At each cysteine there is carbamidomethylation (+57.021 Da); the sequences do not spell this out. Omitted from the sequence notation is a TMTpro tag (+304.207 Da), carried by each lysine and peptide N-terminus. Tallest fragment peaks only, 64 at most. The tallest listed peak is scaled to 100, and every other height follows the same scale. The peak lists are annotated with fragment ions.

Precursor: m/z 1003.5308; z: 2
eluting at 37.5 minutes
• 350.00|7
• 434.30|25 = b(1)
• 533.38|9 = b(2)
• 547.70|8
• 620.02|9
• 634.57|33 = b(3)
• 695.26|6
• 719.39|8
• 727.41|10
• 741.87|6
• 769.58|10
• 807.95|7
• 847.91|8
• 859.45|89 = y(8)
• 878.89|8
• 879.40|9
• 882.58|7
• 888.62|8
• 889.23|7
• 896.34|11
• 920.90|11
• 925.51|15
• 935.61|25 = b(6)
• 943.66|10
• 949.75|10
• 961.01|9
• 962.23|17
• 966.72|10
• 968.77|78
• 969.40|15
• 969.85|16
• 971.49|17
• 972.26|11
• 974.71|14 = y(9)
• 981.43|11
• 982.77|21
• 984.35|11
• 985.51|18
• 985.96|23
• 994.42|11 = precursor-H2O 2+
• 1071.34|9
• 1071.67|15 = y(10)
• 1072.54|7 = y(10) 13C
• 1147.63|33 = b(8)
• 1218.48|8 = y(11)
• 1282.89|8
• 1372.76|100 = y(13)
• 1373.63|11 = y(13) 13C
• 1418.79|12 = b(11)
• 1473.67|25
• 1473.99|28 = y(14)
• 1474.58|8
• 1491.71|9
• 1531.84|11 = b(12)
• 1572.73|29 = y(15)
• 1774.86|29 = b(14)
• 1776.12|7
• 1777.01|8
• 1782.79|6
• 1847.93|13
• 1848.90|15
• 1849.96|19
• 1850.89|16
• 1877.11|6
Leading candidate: EVTPGFPDGLTIQDGR, almost certain
Elemental formula: C82[13C]7H141N21[15N]2O29; Explained intensity: 46%; Cleavages seen: 10 of 15; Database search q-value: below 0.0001; Source protein: Lipoprotein, putative (KY5_1926, A0A291Q681); Residues: 86-101; Organism: Streptomyces formicae; Measured neutral mass: 2005.047 Da

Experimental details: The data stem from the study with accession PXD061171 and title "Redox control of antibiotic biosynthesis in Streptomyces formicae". The sample derives from Streptomyces formicae. The sample: material: whole-cell biomass; medium: SFM agar; time: 5 days growth. Protein cleavage by trypsin. Precursors were fragmented using CID; instrument: Orbitrap Eclipse. MS2 resolution: low (0.5 m/z tolerance).